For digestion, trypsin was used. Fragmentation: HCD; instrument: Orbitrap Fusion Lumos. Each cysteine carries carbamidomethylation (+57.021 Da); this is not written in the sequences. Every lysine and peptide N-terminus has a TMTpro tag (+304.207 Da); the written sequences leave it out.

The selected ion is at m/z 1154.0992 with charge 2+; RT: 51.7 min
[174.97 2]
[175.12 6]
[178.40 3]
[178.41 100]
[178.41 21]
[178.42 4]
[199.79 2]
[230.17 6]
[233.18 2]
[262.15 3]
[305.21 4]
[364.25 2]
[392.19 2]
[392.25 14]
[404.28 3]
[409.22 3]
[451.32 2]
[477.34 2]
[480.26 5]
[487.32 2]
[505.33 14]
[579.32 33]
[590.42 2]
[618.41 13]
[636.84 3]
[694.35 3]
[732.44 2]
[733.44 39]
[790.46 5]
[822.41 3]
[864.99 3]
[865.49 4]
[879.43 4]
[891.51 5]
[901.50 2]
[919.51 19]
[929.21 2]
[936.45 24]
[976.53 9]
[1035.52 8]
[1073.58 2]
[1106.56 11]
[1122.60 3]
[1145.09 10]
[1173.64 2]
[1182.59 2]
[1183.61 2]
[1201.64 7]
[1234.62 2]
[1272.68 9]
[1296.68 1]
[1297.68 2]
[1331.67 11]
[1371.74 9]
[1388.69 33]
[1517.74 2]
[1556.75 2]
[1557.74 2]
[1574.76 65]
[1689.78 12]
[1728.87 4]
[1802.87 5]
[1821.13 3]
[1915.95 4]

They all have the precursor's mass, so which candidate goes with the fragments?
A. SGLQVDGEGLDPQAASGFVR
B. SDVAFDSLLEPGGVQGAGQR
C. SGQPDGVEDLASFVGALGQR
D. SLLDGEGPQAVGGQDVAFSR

SLLDGEGPQAVGGQDVAFSR (D).

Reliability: 99%
Identified fragments: 175.12 [y_1] | 262.15 [y_2] | 305.21 [cleaved tag] | 364.25 [a_1] | 392.19 [y_3-NH3] | 392.25 [b_1] | 409.22 [y_3] | 477.34 [a_2] | 480.26 [y_4] | 487.32 [b_2-H2O] | 505.33 [b_2] | 579.32 [y_5] | 590.42 [a_3] | 618.41 [b_3] | 694.35 [y_6] | 733.44 [b_4] | 790.46 [b_5] | 822.41 [y_7] | 879.43 [y_8] | 891.51 [a_6] | 901.50 [b_6-H2O] | 919.51 [b_6] | 936.45 [y_9] | 976.53 [b_7] | 1035.52 [y_10] | 1073.58 [b_8] | 1106.56 [y_11] | 1145.09 [precursor-H2O²⁺] | 1173.64 [a_9] | 1201.64 [b_9] | 1234.62 [y_12] | 1272.68 [b_10] | 1331.67 [y_13] | 1371.74 [b_11] | 1388.69 [y_14] | 1517.74 [y_15] | 1556.75 [y_16-H2O] | 1557.74 [y_16-NH3] | 1574.76 [y_16] | 1689.78 [y_17] | 1728.87 [b_15] | 1802.87 [y_18] | 1915.95 [y_19]